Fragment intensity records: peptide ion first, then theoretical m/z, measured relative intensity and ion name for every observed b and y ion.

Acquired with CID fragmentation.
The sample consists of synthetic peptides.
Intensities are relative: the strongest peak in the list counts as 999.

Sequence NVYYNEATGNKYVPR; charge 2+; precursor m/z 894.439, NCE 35
272.172 130 y2
371.240 120 y3
377.182 130 b3
534.303 170 y4
540.245 20 b4
567.799 20 y10(2+)
624.820 90 y11(2+)
654.288 20 b5
662.398 90 y5
706.352 270 y12(2+)
758.857 10 b13(2+)
776.441 60 y6
783.331 70 b6
787.884 999 y13(2+)
833.463 290 y7
837.418 100 y14(2+)
854.368 70 b7
934.510 270 y8
955.416 20 b8
1005.548 380 y9
1126.480 20 b10
1134.590 170 y10
1248.633 290 y11
1254.575 30 b11
1411.696 160 y12
1417.638 90 b12
1516.707 200 b13
1574.760 90 y13

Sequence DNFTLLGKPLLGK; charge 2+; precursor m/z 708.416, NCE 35
204.134 30 y2
230.077 90 b2
317.218 110 y3
328.229 20 y6(2+)
377.146 80 b3
413.281 30 y8(2+)
430.302 30 y4
445.243 20 b8(2+)
469.823 40 y9(2+)
478.193 140 b4
520.347 110 y10(2+)
527.355 749 y5
591.277 120 b5
593.882 280 y11(2+)
650.903 400 y12(2+)
655.450 200 y6
712.472 230 y7
761.383 50 b7
825.556 999 y8
889.478 10 b8
938.640 440 y9
1039.687 310 y10
1099.615 50 b10
1186.756 40 y11
1212.699 110 b11
1269.720 30 b12

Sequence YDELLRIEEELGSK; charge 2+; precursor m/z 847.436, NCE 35
279.098 10 b2
291.166 60 y3
404.250 140 y4
408.140 30 b3
521.224 20 b4
533.293 90 y5
643.869 140 y11(2+)
645.814 20 b10(2+)
662.336 100 y6
708.391 999 y12(2+)
765.904 20 y13(2+)
790.409 70 b6
791.378 70 y7
903.493 40 b7
904.462 90 y8
1032.536 160 b8
1060.563 50 y9
1161.579 190 b9
1173.647 40 y10
1286.731 10 y11
1290.621 330 b10
1403.705 220 b11
1460.727 130 b12
1530.801 20 y13
1547.759 100 b13

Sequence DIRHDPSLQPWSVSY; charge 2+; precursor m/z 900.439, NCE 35
269.113 10 y2
385.219 30 b3
522.278 130 b4
531.770 60 b9(2+)
580.296 40 b10(2+)
637.305 450 b5
641.293 10 y5
673.336 170 b11(2+)
708.333 280 y12(2+)
716.852 150 b12(2+)
734.358 20 b6
738.346 480 y6
766.386 230 b13(2+)
786.384 50 y13(2+)
809.902 310 b14(2+)
821.390 40 b7
842.926 180 y14(2+)
866.404 80 y7
934.474 210 b8
1062.533 999 b9
1159.585 20 b10
1163.573 270 y10
1278.600 30 y11
1345.665 70 b11
1415.659 30 y12

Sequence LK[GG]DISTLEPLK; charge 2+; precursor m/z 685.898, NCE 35
260.197 20 y2
356.229 150 b2
357.250 380 y3
471.256 160 b3
486.292 100 y4
556.303 20 b9(2+)
584.340 140 b4
599.376 80 y5
629.356 370 y10(2+)
671.372 60 b5
700.424 110 y6
772.420 50 b6
787.456 390 y7
885.504 110 b7
900.540 260 y8
1014.547 330 b8
1015.567 999 y9
1111.599 10 b9
1224.683 50 b10

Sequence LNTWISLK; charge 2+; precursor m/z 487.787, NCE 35
147.113 83 y1
228.134 416 b2
230.660 55 y4(2+)
260.197 111 y2
329.182 222 b3
347.229 278 y3
374.224 166 y6(2+)
431.245 139 y7(2+)
460.313 638 y4
515.261 55 b4
628.345 83 b5
646.392 278 y5
715.377 55 b6
747.440 999 y6
828.461 111 b7
861.483 111 y7

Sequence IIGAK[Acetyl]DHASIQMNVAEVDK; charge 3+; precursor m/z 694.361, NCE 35
227.175 40 b2
355.234 10 b4
387.703 10 y7(2+)
468.251 20 b9(2+)
490.251 20 y4
517.253 20 y9(2+)
524.793 30 b10(2+)
525.340 10 b5
561.288 70 y5
573.795 10 y10(2+)
588.822 50 b11(2+)
617.311 10 y11(2+)
640.366 20 b6
652.829 10 y12(2+)
654.342 50 b12(2+)
660.356 50 y6
711.364 10 b13(2+)
760.898 60 b14(2+)
774.399 40 y7
778.872 20 y14(2+)
796.417 20 b15(2+)
848.462 10 b8
860.938 20 b16(2+)
863.925 30 y15(2+)
899.444 10 y16(2+)
905.440 50 y8
910.472 30 b17(2+)
927.954 999 y17(2+)
935.495 10 b9
967.986 20 b18(2+)
984.496 30 y18(2+)
1033.498 30 y9
1048.579 20 b10